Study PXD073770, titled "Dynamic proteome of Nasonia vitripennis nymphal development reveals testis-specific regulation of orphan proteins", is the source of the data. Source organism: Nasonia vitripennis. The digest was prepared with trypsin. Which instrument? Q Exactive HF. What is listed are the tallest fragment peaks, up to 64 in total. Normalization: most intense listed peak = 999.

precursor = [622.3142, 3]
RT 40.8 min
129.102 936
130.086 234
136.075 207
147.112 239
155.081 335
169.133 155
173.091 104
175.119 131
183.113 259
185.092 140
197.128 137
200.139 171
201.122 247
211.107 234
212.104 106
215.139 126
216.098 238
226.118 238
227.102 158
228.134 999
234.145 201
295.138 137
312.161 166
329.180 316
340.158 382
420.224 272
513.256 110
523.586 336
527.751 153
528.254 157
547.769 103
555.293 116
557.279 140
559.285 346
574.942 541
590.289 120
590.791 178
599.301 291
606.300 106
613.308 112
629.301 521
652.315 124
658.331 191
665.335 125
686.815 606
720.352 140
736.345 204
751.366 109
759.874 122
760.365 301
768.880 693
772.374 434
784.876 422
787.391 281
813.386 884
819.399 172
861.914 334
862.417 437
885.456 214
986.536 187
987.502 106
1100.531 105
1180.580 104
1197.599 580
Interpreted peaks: y1 at 147.11, y2 at 234.15, y3 at 420.22, y4 at 557.28, y5 at 658.33, y6 at 772.37, y7 at 885.46, y9 at 1100.53, y10 at 1197.60, y10^2 at 599.30, y13^2 at 720.35, y14^2 at 768.88, y15^2 at 819.40, b2 at 228.13, b3 at 329.18, y1-H2O at 129.10, y1-NH3 at 130.09, y10-NH3 at 1180.58, y10-H2O^2 at 590.29, y10-NH3^2 at 590.79, y14-H2O^2 at 759.87, y14-NH3^2 at 760.37, b2-NH3 at 211.11, b9-NH3 at 862.42, a2 at 200.14, int. PG at 155.08, int. TL-H2O at 197.13, int. NP at 212.10, int. TL at 215.14, int. NT at 216.10, int. PGA at 226.12, int. PGAN at 340.16
Candidate: INTPGANPNTLNTHWSK - 0.99
Mods: none
Elemental formula: C81H125N25O26
Mass error: -1.1 ppm
Bonds covered: 12 of 16
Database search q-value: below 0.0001
Source protein: Tyrosinase copper-binding domain-containing protein (A0A7M6UVA7)
Location: 436-452
Organism: Nasonia vitripennis
Neutral mass: 1863.921 Da